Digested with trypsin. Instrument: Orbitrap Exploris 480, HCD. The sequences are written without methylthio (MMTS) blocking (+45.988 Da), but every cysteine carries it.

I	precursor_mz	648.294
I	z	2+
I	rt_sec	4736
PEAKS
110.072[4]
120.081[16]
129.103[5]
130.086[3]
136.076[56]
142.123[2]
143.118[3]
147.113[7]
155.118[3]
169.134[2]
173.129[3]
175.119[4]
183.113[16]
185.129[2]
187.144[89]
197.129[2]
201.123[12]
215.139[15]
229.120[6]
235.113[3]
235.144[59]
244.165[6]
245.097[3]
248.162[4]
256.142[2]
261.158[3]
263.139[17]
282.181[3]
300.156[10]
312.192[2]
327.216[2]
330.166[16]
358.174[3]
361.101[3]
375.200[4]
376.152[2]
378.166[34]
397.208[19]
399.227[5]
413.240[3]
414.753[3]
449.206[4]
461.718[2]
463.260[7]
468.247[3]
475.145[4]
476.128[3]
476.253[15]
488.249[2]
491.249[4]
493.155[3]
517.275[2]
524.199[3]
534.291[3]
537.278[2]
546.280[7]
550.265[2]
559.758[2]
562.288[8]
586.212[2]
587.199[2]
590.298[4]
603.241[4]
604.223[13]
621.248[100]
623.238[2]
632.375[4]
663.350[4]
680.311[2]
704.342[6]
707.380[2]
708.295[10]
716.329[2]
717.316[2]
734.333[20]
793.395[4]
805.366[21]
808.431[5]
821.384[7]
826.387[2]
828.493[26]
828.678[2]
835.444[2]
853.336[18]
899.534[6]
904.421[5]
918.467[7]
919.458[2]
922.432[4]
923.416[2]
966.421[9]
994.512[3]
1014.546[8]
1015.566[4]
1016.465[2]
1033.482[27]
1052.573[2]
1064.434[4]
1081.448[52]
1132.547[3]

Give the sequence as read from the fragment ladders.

Since the precursor at m/z 648.294 has charge 2+, its neutral mass is 1294.573 Da.

y-ion ladder, read starting at the C-terminus, from H2O plus a proton (19.018):
y1 147.113: +128.095 = K
y2 248.162: +101.049 = T
y4 476.253: +228.091 = a gap consistent with M + P, or N + N
y5 590.298: +114.045 = N
y6 704.342: +114.044 = N
y7 853.336: +148.994 = C(+45.99)
y8 966.421: +113.085 = L/I
y9 1081.448: +115.027 = D
Subtracting the last y ion from MH+: 214.13 = a gap consistent with L/I + T

Stepping through the b ions from the N-terminus, beginning from a proton (1.007):
b2 215.139: +214.132 = a gap consistent with L/I + T
b3 330.166: +115.027 = D

So far the sequence reads [214.132 Da]DLCNN[228.091 Da]TK, with masses in place of the unread parts. L stands for leucine or isoleucine, which have the same mass.

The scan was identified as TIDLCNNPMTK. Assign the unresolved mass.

214.132 = TI (calculated 214.132)
228.091 = PM (calculated 228.093)
Calculated mass 1294.572 Da; observed 1294.573 Da.

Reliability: 0.99
Annotated peaks:
a2	187.144
y9	1081.448
y7	853.336
b3	330.166
y4	476.253
b2	215.139
y8	966.421
y1	147.113
y6	704.342
y1-H2O	129.103
y2	248.162
int(CNNP)	475.145
y5	590.298
y1-NH3	130.086
b2-H2O	197.129